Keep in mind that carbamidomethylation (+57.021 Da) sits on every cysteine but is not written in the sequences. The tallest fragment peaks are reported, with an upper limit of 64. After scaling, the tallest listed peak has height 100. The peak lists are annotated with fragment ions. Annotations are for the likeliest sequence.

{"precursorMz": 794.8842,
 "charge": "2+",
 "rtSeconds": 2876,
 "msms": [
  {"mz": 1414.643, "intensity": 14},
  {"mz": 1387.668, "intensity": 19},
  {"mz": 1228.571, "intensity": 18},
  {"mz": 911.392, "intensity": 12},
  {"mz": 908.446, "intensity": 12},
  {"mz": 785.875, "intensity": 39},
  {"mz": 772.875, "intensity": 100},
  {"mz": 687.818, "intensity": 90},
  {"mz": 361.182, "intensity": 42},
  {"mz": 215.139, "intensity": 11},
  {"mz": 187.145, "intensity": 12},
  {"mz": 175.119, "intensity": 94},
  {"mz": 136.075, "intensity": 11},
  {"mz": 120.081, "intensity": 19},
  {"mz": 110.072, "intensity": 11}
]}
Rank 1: unassigned
Precursor neutral mass: 1587.754 Da

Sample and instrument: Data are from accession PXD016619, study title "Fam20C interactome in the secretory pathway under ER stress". The specimen is from Homo sapiens. Experimental condition: strain: HepG2; material: cells; genotype: FLAG-tagged Fam20C overexpression; extract: anti-FLAG immunoprecipitation, in-gel digest. The peptides come from proteins digested with trypsin. Tandem mass spectra were obtained on Q Exactive by means of HCD fragmentation.